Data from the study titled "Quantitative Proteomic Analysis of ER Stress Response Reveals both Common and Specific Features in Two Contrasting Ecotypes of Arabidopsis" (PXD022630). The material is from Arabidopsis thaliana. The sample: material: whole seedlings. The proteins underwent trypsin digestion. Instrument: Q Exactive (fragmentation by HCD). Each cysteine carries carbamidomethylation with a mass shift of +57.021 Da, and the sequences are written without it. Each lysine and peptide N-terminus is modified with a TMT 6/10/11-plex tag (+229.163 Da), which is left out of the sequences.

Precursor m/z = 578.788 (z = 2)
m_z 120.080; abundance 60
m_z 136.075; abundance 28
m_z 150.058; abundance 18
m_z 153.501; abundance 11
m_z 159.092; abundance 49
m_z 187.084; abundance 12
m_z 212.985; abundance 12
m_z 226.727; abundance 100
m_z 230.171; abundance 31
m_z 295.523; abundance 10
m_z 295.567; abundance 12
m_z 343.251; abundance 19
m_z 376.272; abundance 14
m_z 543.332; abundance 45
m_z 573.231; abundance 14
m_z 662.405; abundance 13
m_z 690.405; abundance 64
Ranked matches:
1. IEAFWMM | 99%
Mods: only the fixed ones
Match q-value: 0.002
Neutral mass: 1155.561 Da
Cleavage: one end was not made by the enzyme
Interpreted peaks: 120.080 (imm. F), 150.058 (y1), 159.092 (imm. W), 230.171 (whole tag), 343.251 (b1), 543.332 (b3), 662.405 (a4), 690.405 (b4)